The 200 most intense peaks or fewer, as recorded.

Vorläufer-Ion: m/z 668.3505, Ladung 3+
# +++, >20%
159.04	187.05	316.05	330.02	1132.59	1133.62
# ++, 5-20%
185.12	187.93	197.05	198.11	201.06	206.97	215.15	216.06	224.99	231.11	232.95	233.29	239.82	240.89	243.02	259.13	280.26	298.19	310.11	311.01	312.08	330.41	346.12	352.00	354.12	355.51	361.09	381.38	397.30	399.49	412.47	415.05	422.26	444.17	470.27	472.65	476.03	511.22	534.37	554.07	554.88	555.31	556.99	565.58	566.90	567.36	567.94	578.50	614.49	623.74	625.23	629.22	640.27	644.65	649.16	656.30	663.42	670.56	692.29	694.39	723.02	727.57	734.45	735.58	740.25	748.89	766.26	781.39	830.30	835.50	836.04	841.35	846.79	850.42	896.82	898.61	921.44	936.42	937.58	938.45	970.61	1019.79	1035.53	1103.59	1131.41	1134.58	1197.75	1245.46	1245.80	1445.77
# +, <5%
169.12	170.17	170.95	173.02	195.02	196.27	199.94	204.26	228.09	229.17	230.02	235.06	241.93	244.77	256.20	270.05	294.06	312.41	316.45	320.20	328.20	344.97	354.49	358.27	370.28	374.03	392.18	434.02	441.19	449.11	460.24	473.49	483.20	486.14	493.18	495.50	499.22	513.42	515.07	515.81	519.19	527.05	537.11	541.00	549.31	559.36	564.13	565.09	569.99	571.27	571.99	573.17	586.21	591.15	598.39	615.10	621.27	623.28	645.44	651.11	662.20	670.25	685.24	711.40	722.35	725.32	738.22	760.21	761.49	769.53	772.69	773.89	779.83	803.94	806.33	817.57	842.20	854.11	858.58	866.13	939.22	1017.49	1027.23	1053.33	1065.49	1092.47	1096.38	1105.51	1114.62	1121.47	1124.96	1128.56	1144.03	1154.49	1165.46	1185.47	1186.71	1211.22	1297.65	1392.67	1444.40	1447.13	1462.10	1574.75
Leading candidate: SVELEEALPVTTAEGMAKK
Confidence: confident
Also possible: none
Formula: C86H147N21O31S; Calculated mass: 2002.0293 Da; Explained intensity: 29%; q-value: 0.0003; Species: Homo sapiens; Order not fixed by the main ion series: S1-V2, E6-A7, E14-M16, A17-K19
Peak identities: a2+ (159.04), y11+ (1132.59), y11+ isotope (1133.62), b2+ (187.05), b3+ (316.05), b4++ (215.15), y9+ (936.42), y3+ (346.12), y11++ (566.90), b10++ or y5+ (534.37), y7+ (734.45), y8+ or y16-H2O++ (835.50), y10+ (1035.53), y6+ (663.42), y12++ (623.74), y9+ isotope (937.58), y14+ (1445.77), y15+ (1574.75)

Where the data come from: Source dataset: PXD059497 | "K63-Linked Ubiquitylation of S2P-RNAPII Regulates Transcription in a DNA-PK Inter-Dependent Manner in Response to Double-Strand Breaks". Species of origin: Homo sapiens. enzyme=trypsin. MS/MS on Orbitrap Fusion Lumos, fragmentation by HCD. MS2 resolution: low (0.5 m/z tolerance).